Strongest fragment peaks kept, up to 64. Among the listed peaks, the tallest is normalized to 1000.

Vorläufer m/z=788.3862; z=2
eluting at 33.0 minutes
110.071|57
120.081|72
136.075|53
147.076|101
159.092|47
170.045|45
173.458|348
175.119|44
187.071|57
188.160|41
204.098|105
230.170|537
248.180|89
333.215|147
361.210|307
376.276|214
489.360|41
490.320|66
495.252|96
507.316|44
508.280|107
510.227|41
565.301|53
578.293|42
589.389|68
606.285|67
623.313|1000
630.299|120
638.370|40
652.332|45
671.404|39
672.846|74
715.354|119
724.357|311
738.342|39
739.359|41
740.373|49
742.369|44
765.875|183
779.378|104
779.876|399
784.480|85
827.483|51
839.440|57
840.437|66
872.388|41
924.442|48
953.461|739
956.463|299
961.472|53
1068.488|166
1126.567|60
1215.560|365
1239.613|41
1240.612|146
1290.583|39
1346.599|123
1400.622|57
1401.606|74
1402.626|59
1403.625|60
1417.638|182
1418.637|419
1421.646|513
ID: unknown

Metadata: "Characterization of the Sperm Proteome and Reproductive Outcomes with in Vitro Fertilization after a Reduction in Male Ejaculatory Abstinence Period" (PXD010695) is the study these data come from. This sample is of Homo sapiens origin. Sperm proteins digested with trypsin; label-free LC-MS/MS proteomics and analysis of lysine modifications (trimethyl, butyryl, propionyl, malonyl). Sample conditions: material: sperm from semen; clinical group: normal. Proteins were subjected to digestion with trypsin. Acquired on Orbitrap Fusion with HCD.